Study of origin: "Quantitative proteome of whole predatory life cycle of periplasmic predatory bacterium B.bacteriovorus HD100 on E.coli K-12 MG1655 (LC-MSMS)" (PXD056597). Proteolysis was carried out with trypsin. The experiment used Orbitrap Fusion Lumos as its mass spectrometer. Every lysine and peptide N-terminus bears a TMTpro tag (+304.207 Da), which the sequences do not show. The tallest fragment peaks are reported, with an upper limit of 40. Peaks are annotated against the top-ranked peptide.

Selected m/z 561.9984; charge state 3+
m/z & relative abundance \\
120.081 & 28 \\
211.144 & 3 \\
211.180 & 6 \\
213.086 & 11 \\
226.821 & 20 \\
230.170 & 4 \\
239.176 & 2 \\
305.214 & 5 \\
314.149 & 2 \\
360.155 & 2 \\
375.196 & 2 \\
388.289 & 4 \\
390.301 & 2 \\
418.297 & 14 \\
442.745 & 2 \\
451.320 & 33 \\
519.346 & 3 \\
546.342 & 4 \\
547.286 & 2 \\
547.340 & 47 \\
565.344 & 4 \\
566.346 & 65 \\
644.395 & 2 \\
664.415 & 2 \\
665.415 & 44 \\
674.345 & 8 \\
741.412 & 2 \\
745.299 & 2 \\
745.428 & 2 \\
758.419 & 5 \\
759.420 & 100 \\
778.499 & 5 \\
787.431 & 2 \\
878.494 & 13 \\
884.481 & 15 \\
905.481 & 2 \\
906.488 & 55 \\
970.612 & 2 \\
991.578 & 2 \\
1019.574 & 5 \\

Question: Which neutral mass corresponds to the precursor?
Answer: 1682.973 Da, calculated as (m/z − 1.00728) × 3.

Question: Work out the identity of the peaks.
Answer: {"y1 +K": 451.320, "y2 +D": 566.346, "y3 +V": 665.415, "y4 +I": 778.499, "b1 +L": 418.297, "b2 +E": 547.340, "b3 +P": 644.395, "b4 +D": 759.420, "b5 +F": 906.488, "b6 +I": 1019.574, "b4-H2O": 741.412, "a1": 390.301, "a2": 519.346, "a5": 878.494, "a6": 991.578, "int(PD)": 213.086, "int(PDF)": 360.155, "immonium F": 120.081, "whole tag": 305.214}

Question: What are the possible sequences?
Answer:
1. LEPDFIVDK	confident, 99%

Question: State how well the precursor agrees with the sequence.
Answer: m/z calculated: 561.9986. Resulting error: -0.4 ppm.

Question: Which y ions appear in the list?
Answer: y1, y2, y3 and y4.

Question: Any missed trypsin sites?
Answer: None were missed.